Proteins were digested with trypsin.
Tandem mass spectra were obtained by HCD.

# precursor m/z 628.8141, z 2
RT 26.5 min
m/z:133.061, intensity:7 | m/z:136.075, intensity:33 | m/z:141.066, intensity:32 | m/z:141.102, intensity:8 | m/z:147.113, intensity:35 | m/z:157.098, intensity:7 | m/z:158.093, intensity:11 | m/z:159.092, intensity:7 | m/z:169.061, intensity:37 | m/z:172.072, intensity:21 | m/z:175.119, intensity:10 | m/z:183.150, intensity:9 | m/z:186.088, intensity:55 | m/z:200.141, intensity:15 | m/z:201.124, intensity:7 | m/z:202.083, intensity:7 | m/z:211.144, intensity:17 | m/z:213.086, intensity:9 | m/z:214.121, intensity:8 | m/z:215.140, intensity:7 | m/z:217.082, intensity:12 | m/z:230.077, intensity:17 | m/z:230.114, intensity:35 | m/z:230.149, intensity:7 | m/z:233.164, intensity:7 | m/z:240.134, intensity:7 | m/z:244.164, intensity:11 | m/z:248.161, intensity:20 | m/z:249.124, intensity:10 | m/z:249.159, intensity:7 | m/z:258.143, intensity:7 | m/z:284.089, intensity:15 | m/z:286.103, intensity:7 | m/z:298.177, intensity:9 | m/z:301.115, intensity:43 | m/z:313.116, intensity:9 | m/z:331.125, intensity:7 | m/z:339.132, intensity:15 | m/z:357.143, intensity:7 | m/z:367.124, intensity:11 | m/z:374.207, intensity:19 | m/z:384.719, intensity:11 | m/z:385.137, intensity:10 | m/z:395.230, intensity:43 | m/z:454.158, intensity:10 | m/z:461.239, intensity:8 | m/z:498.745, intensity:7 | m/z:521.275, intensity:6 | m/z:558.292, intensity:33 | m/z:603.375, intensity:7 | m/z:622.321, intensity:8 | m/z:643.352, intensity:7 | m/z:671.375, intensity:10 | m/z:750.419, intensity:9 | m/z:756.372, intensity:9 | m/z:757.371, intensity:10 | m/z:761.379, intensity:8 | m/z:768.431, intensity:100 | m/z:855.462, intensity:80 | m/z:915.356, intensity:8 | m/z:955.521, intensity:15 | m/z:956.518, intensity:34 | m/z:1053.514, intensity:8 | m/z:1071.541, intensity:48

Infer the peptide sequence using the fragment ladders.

Precursor m/z 628.8141 at 2+ works out to 1255.614 Da neutral mass.

With water plus a proton (19.018) as the starting point, the y ladder from the C-terminus reads:
y1 147.113: +128.095 = K
y2 248.161: +101.048 = T
y3 395.230: +147.069 = F
y4 558.292: +163.062 = Y
y5 671.375: +113.083 = L/I
y6 768.431: +97.056 = P
y7 855.462: +87.031 = S
y8 956.518: +101.056 = T
y9 1071.541: +115.023 = D
The last y ion falls 185.08 short of MH+, which corresponds to possibly A + N, or G + Q

Reading the b ions from the N-terminus, with a proton (1.007) as the start:
b2 186.088: +185.081 = possibly A + N, or G + Q
b3 301.115: +115.027 = D

Result: [185.081 Da]DTSPLYFTK, incomplete where a mass is shown. L stands for leucine or isoleucine, which have the same mass.

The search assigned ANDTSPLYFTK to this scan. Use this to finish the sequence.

AN weighs 185.080, for the gap of 185.081.
The peptide's calculated mass is 1255.608 Da.

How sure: 0.99
Assigned peaks: 136.075 -> immonium Y, 147.113 -> y1, 158.093 -> a2, 169.061 -> b2-NH3, 183.150 -> int(PL-CO), 186.088 -> b2, 202.083 -> int(ND-CO), 211.144 -> int(PL), 217.082 -> int(DT), 230.077 -> int(ND), 230.149 -> y2-H2O, 248.161 -> y2, 249.124 -> int(FT), 284.089 -> b3-NH3, 298.177 -> int(SPL), 301.115 -> b3, 313.116 -> int(NDT-H2O), 331.125 -> int(NDT), 374.207 -> int(PLY), 384.719 -> y6++, 385.137 -> b4-NH3, 395.230 -> y3, 461.239 -> int(SPLY), 521.275 -> int(PLYF), 558.292 -> y4, 622.321 -> int(PLYFT), 671.375 -> y5, 750.419 -> y6-H2O, 768.431 -> y6, 855.462 -> y7, 956.518 -> y8, 1071.541 -> y9